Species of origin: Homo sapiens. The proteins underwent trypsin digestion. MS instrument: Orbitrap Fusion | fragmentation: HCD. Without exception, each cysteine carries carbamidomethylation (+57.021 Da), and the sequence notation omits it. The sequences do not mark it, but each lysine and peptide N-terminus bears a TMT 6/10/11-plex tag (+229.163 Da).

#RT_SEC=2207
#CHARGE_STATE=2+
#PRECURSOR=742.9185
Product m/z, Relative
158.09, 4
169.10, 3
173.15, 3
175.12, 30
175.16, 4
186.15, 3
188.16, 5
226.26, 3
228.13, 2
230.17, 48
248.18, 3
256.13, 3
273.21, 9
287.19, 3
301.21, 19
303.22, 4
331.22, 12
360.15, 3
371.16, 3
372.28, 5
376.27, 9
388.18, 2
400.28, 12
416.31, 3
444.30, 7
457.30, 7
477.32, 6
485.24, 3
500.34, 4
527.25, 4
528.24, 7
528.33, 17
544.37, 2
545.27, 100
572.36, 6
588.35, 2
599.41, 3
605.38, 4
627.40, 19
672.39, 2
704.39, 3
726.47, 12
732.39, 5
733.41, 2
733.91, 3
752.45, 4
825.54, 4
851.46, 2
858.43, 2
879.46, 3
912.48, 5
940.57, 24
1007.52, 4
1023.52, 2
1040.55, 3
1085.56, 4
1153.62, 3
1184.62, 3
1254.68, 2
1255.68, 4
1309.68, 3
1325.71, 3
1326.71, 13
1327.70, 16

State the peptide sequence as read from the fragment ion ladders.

Precursor: m/z 742.9185; charge: 2+; neutral mass: 1483.822 Da.

y ions read from the C-terminal end; the starting point is water plus a proton (19.018):
y1 175.12: +156.10 = R
y? 545.27: +370.15 = a gap, not read here
y? 858.43: +313.16 = a gap, not read here
y? 1085.56: +227.13 = possibly A + R, or L/I + N, or Q + V (order not shown)
y? 1184.62: +99.06 = V
Interval from the last y ion to the full peptide (MH+): 300.21 = A with the terminal +229.16

Beginning at a proton (1.007), read the b ions from the N-terminus:
b1 301.21: +300.20 = A with the terminal +229.16
b2 400.28: +99.07 = V
b3 457.30: +57.02 = G
b4 528.33: +71.03 = A
b5 627.40: +99.07 = V
b6 726.47: +99.07 = V
b7 825.54: +99.07 = V
b8 940.57: +115.03 = D

Reading, N- to C-terminus: AVGAVVVD[370.15 Da]R (unresolved stretches are given as masses).

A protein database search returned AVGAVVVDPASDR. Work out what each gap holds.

PASD accounts for the 370.15 gap (calc. 370.149).
Peptide mass: 1483.820 Da (calculated).

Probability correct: 99%
Interpreted peaks:
y1-17 158.09
internal-PA 169.10
y1 175.12
internal-VGA 228.13
cleaved tag 230.17
internal-PAS 256.13
a1 273.21
b1 301.21
y3-17 360.15
internal-DPAS 371.16
a2 372.28
b2 400.28
b3 457.30
a4 500.34
y5-18 527.25
y5-17 528.24
b4 528.33
y5 545.27
a5 599.41
b5 627.40
b6 726.47
precursor-18(2+) 733.91
b7 825.54
y8 858.43
b8 940.57
y11 1085.56
y12 1184.62